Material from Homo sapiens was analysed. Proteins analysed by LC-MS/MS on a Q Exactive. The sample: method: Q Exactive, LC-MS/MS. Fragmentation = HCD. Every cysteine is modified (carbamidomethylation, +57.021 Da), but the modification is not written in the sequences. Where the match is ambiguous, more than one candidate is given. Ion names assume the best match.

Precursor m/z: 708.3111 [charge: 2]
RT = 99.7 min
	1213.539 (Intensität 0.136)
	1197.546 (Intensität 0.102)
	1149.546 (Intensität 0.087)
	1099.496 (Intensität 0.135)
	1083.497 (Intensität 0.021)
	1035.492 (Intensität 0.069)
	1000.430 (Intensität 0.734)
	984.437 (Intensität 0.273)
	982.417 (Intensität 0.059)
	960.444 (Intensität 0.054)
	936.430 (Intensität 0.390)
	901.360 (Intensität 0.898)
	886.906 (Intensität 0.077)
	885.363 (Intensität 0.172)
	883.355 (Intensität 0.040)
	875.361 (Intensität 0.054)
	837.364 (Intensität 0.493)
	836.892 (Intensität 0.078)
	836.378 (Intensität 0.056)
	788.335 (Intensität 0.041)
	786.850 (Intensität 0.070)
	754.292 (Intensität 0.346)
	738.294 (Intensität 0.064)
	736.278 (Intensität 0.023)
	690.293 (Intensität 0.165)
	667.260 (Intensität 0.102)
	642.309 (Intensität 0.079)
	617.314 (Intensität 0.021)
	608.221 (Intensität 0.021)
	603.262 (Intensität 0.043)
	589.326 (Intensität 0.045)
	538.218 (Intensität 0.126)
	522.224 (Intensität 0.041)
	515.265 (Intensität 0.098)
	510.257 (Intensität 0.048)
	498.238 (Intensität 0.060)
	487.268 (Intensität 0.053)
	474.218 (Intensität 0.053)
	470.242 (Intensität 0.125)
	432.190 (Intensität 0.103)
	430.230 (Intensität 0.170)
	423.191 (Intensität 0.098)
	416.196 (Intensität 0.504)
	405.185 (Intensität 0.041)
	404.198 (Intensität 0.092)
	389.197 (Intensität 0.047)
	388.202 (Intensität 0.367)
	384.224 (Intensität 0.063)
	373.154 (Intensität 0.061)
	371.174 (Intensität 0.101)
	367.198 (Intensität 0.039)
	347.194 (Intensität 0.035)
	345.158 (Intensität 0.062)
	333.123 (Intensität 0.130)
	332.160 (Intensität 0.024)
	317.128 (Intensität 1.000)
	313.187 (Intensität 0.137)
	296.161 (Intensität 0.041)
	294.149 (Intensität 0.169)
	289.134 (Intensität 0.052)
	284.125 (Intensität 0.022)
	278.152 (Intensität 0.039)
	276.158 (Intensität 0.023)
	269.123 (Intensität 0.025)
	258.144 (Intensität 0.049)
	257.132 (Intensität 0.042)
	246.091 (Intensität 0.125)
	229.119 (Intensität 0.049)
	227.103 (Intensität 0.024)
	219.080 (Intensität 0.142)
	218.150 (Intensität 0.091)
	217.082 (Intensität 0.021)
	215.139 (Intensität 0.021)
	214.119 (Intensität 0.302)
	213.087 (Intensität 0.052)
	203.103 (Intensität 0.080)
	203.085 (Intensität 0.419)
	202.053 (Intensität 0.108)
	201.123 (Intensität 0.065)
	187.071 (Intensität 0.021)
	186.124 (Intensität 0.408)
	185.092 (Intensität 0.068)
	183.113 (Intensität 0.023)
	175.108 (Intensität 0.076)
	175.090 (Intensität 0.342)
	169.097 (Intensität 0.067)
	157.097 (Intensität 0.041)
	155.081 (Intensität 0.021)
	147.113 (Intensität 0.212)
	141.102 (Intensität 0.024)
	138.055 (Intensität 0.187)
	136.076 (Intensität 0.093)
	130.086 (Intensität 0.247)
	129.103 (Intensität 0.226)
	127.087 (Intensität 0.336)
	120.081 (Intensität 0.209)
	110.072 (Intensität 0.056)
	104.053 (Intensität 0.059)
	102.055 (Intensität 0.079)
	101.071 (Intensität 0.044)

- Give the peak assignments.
  y1 at 147.113; y2 at 294.149; y3 at 423.191; y4 at 538.218; y5 at 667.260; y6 at 754.292; y7 at 901.360; y8 at 1000.430; y9 at 1099.496; y10 at 1213.539; b2 at 203.085; b3 at 317.128; b4 at 416.196; b5 at 515.265; y1-H2O at 129.103; y1-NH3 at 130.086; y3-H2O at 405.185; y4-CH4SO at 474.218; y5-CH4SO at 603.262; y6-CH4SO at 690.293; y6-H2O at 736.278; y7-CH4SO at 837.364; y7-H2O at 883.355; y8-CH4SO at 936.430; y8-H2O at 982.417; y10-CH4SO at 1149.546; b5-NH3 at 498.238; a2 at 175.090; a3 at 289.134; a4 at 388.202; a5 at 487.268; int. NV-CO at 186.124; int. NV at 214.119; int. SE at 217.082; int. MN at 246.091; int. NVV at 313.187; int. MNV at 345.158; imm E at 102.055; imm M at 104.053; imm F at 120.081

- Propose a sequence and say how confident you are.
  AMNVVFSEDEM[+15.9949]K
Confidence: 99%
Lower-ranked matches: none